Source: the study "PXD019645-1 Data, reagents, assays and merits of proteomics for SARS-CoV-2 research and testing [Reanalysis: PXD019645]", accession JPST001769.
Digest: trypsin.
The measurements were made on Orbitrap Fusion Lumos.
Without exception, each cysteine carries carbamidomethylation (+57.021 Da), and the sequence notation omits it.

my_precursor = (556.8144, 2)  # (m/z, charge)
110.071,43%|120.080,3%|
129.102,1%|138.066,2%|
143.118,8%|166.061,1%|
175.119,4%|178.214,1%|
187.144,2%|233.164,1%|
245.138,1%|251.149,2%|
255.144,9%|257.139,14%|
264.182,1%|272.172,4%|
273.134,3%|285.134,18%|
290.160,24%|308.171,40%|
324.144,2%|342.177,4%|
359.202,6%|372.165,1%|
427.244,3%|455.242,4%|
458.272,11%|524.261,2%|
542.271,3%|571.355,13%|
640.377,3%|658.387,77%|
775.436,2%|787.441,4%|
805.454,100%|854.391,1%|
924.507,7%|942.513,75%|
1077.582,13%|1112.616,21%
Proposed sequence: GIHFSIVSPR
Chance of being right: 0.99
Mods: none
Calculated monoisotopic mass: 1111.6138 Da
Intensity explained: 94%
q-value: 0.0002
Observed mass: 1111.614 Da
Residues the ladder does not order: G1-I2
Peak assignments:
ion	m/z
y(1) +R	175.119
y(2) +P	272.172
y(3) +S	359.202
y(4) +V	458.272
y(5) +I	571.355
y(6) +S	658.387
y(7) +F	805.454
y(8) +H	942.513
b(3) +GIH	308.171
b(4) +F	455.242
b(5) +S	542.271
y(2)-NH3	255.144
y(3)-NH3	342.177
y(6)-H2O	640.377
y(7)-H2O	787.441
y(8)-H2O	924.507
b(3)-H2O	290.160
b(5)-H2O	524.261
a(2)	143.118
a(4)	427.244
precursor	1112.616
internal-IH	251.149
internal-HF-CO	257.139
internal-HF	285.134
internal-HFS	372.165
imm. H	110.071
imm. F	120.080